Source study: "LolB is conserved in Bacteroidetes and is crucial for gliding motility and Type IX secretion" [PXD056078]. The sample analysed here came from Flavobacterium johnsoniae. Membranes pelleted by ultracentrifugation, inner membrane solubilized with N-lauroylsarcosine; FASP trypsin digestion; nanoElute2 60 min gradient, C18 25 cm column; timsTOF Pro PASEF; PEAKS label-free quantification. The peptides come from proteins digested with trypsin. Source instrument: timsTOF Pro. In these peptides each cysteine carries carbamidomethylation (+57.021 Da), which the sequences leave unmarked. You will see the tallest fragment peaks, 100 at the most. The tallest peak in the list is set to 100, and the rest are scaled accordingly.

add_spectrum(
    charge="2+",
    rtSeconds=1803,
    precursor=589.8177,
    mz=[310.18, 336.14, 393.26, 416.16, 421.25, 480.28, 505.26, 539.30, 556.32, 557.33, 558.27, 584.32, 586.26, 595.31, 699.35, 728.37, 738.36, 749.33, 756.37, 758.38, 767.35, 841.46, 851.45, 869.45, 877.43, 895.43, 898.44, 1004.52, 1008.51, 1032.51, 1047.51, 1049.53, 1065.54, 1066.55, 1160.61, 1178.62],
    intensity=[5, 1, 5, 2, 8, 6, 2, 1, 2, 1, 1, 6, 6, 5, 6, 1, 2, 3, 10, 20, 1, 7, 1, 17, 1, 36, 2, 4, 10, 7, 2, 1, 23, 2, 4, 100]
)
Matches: {"LGLHYDGLYK": "confident"}
PTMs: none; Elemental formula: C56H83N13O15; Backbone bonds with an ion: 9 of 9; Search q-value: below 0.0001; Precursor neutral mass: 1177.621 Da; Order not shown by the fragments: none
Annotation:
y2	310.18
y4	480.28
y5	595.31
y6	758.38
y7	895.43
y8	1008.51
y9	1065.54
b5	584.32
b6	699.35
b7	756.37
b8	869.45
b9	1032.51
y7-H2O	877.43
b7-H2O	738.36
b8-H2O	851.45
a7	728.37
a8	841.46
a9	1004.52
prec	1178.62
HYD internal	416.16